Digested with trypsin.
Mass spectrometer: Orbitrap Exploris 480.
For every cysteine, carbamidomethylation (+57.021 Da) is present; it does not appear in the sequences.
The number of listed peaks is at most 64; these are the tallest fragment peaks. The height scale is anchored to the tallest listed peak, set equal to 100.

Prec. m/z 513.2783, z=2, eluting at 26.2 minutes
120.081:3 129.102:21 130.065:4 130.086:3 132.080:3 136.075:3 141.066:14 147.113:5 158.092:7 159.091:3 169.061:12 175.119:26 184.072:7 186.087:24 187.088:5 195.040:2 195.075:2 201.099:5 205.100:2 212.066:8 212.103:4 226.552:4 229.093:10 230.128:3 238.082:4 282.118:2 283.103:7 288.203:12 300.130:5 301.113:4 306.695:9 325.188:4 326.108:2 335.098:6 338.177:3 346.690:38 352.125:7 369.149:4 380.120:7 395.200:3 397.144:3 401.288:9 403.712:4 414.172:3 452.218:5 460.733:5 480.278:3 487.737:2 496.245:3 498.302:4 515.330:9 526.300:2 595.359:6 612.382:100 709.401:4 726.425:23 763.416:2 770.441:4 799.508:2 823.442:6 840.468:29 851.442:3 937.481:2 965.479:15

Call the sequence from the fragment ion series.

Precursor m/z 513.2783 at 2+ works out to 1024.542 Da neutral mass.

Beginning at water plus a proton (19.018), read the y ions from the C-terminus:
y1 175.119: +156.101 = R
y2 288.203: +113.084 = L/I
y3 401.288: +113.085 = L/I
y4 515.330: +114.042 = N
y5 612.382: +97.052 = P
y6 726.425: +114.043 = N
y7 840.468: +114.043 = N
From the end of the y ladder to the whole peptide (MH+): 185.08 = a gap, perhaps A + N, or G + Q

b ions, from the N-terminus, starting at a proton (1.007):
b2 186.087: +185.080 = a gap, perhaps A + N, or G + Q
b3 300.130: +114.043 = N
b4 414.172: +114.042 = N
b 851.442: +437.270 = unidentified residues
From the final b ion to the whole peptide (MH+ minus water): 156.10 = R

What the steps support is (185.080 Da)NNPNLLR; they leave the rest open. L stands for leucine or isoleucine, which have the same mass.

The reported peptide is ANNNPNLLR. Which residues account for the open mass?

185.080 = AN (calculated 185.080)
Total: 1024.541 Da calculated, 1024.542 Da from the precursor.

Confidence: confident, 99%
Annotated peaks: 175.119: y1 | 288.203: y2 | 401.288: y3 | 515.330: y4 | 612.382: y5 | 306.695: y5++ | 726.425: y6 | 840.468: y7 | 186.087: b2 | 300.130: b3 | 414.172: b4 | 851.442: b8 | 498.302: y4-NH3 | 595.359: y5-NH3 | 709.401: y6-NH3 | 823.442: y7-NH3 | 937.481: y8-NH3 | 169.061: b2-NH3 | 282.118: b3-H2O | 283.103: b3-NH3 | 397.144: b4-NH3 | 158.092: a2 | 201.099: int. NN-CO | 212.103: int. NP | 229.093: int. NN | 325.188: int. PNL